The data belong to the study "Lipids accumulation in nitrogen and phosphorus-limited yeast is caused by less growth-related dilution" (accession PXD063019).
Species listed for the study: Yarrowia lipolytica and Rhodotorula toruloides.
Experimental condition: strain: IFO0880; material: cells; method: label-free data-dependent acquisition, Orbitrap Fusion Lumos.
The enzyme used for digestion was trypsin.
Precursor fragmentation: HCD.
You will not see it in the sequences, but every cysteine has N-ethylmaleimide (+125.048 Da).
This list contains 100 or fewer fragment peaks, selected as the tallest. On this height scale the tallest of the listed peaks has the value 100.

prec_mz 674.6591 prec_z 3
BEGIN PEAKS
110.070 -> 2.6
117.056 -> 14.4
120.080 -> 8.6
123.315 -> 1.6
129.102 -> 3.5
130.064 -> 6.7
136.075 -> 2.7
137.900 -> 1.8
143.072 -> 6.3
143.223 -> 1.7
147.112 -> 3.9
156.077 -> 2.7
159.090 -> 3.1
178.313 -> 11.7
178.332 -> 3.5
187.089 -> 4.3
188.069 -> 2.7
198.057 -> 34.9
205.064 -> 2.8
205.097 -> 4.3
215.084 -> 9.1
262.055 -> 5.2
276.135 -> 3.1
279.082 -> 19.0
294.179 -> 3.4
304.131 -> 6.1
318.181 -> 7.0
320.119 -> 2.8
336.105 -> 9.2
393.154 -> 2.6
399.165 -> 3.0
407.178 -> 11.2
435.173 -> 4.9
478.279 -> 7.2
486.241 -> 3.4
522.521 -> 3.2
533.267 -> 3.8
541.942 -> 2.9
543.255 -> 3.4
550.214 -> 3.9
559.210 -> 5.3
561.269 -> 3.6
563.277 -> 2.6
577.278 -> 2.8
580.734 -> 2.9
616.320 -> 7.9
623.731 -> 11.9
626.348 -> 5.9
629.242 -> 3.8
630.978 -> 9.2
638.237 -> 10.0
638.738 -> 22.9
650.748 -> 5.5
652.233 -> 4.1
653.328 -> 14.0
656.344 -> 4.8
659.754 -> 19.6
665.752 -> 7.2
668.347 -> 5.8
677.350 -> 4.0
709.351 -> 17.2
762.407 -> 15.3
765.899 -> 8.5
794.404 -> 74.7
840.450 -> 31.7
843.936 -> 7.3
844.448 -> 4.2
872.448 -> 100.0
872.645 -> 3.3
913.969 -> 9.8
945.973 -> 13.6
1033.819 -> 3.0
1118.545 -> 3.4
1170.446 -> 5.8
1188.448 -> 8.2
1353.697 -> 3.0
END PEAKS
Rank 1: MM[Oxidation]GVGLADLFM[Oxidation]RPYNFK
Assignment confidence: probable
Could also be: M[Oxidation]MGVGLADLFM[Oxidation]RPYNFK (unlikely)
Modified residues: oxidation on M2 and oxidation on M11
Calculated mass: 2020.9573 Da
Cleavages seen: 12 of 16
Neutral mass: 2020.955 Da
Residues the ladder does not order: A7-D8, M11-R12, P13-N15
Ions assigned, taking the likeliest candidate:
- 120.080: imm. F
- 129.102: y1-H2O
- 136.075: imm. Y
- 147.112: y1
- 205.064: internal M[Oxidation]G
- 215.084: b2-CH4SO
- 279.082: b2
- 294.179: y2
- 304.131: internal M[Oxidation]GV
- 336.105: b3
- 407.178: a4
- 435.173: b4
- 486.241: y7^2
- 616.320: y9^2
- 630.978: y16^3
- 653.328: precursor-CH4SO^3
- 668.347: y5
- 677.350: y11-CH4SO^2
- 709.351: y11^2
- 762.407: y13-CH4SO^2
- 765.899: y12^2
- 794.404: y13^2
- 840.450: y15-CH4SO^2
- 843.936: y14^2
- 872.448: y15^2
- 913.969: y16-CH4SO^2
- 945.973: y16^2
- 1118.545: y8
- 1353.697: y11-CH4SO